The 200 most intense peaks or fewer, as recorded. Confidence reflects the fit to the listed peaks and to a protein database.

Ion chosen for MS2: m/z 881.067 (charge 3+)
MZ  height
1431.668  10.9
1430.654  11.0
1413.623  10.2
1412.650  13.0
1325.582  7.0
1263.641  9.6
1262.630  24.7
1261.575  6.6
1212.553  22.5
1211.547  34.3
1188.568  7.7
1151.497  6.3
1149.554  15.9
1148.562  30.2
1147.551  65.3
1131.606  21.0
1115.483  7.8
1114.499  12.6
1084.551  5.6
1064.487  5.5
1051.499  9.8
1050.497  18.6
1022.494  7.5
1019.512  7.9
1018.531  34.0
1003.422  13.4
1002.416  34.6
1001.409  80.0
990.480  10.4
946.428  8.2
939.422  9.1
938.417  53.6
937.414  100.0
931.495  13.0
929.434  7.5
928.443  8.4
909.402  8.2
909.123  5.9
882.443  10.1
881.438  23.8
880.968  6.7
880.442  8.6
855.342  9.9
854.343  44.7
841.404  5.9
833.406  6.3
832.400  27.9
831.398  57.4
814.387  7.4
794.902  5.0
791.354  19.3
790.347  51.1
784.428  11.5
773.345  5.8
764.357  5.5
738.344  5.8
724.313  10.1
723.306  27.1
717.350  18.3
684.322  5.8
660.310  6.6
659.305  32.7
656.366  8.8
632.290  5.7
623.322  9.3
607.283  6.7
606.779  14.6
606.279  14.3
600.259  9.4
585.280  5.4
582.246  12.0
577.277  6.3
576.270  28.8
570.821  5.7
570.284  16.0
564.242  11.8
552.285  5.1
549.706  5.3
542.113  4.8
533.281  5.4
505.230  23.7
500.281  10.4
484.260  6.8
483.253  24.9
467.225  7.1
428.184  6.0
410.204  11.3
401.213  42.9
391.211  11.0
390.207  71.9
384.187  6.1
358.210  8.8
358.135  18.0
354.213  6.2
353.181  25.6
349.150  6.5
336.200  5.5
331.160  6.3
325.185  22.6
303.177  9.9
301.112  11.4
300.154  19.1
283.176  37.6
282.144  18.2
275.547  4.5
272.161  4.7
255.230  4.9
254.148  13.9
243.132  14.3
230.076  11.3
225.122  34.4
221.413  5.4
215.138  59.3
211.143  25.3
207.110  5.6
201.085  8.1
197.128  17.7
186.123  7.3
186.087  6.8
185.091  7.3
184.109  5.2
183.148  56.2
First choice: ELGAGGDPGKAESFNPIFMM[+15.9949]ADSGAR
How sure: confident, 98%
Mods: oxidation on M20
Formula: C112H173N31O39S2
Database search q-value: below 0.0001
Observed mass: 2640.179 Da
Order not shown by the fragments: E1-L2, A4-D7, P8-S13, G24-R26
Identified fragments: y3 at 303.177, y4 at 390.207, y5 at 505.230, y6 at 576.270, y7 at 723.306, y8 at 854.343, y9 at 1001.409, y10 at 1114.499, y11 at 1211.547, y11++ at 606.279, y12 at 1325.582, b2 at 243.132, b3 at 300.154, b7 at 600.259, b13++ at 585.280, b15 at 1430.654, b16++ at 764.357, y7-CH4SO at 659.305, y8-CH4SO at 790.347, y9-CH4SO at 937.414, y10-CH4SO at 1050.497, y11-CH4SO at 1147.551, b2-H2O at 225.122, b3-H2O at 282.144, b4-H2O at 353.181, b5-H2O at 410.204, b6-H2O at 467.225, b7-H2O at 582.246, b12-H2O at 1064.487, b15-H2O at 1412.650, b15-NH3 at 1413.623, a2 at 215.138, a3 at 272.161, int. GAG at 186.087, int. GGD at 230.076, int. PGK at 283.176, int. AGGD at 301.112, int. NPI at 325.185, int. SFN at 349.150, int. PGKA at 354.213, int. PIF at 358.210, int. PGKAE at 483.253, int. PGKAES at 570.284, y4 isotope at 391.211, int. PGKAE isotope at 484.260, y6 isotope at 577.277, y11++ isotope at 606.779, y11++ 2nd isotope at 607.283, y7-CH4SO isotope at 660.310, y7 isotope at 724.313, y8-CH4SO isotope at 791.354, y8 isotope at 855.342, y9-CH4SO isotope at 938.417, y9-CH4SO 2nd isotope at 939.422, y9 isotope at 1002.416, y9 2nd isotope at 1003.422, y10-CH4SO isotope at 1051.499, y11-CH4SO isotope at 1148.562, y11 isotope at 1212.553, b15 isotope at 1431.668

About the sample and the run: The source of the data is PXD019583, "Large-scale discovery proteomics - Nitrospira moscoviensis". Sample species: Nitrospira moscoviensis. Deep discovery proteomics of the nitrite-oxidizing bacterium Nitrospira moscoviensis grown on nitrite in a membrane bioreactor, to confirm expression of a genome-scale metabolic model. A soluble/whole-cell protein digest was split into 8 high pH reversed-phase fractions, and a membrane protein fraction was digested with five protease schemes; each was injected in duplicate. Sample conditions: run type: fraction series; strain: M-1; genome: NZ_CP011801.1; material: cells; medium: NOB mineral salts medium with nitrite; setting: membrane bioreactor, steady state; extract: soluble protein fraction, high pH reversed-phase fractionated; fraction: high pH fraction 6. enzyme=trypsin. MS used: Q Exactive.